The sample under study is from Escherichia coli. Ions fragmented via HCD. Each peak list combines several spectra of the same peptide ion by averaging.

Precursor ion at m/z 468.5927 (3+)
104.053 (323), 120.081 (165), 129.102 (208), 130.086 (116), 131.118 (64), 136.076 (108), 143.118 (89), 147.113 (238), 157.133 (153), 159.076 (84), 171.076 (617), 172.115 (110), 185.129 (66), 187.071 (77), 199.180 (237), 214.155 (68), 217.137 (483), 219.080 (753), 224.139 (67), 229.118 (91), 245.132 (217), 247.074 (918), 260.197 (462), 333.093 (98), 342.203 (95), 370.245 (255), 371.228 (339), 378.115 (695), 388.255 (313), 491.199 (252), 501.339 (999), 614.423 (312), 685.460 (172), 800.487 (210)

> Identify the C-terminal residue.
Lysine (K)

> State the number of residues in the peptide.
Residue count: 12.

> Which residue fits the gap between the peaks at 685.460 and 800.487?
The peaks are 115.027 apart, matching aspartate (D) with residue mass 115.027.

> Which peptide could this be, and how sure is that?
DMMLLDALIQLK
Estimated probability: 99%
Lower-ranked matches: none

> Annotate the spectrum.
imm. M 104.053; y1-H2O+ 129.102; y1-NH3+ 130.086; y1+ 147.113; int(AL-CO) 157.133; int(DA-CO) 159.076; int(AL) 185.129; int(DA) 187.071; int(ML-CO) 217.137; a2+ 219.080; int(LD) 229.118; int(ML) 245.132; b2+ 247.074; y2+ 260.197; int(LLD) 342.203; y3-H2O+ 370.245; y3-NH3+ 371.228; b3+ 378.115; y3+ 388.255; b4+ 491.199; y4+ 501.339; y5+ 614.423; y6+ 685.460; y7+ 800.487

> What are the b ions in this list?
b2, b3 and b4.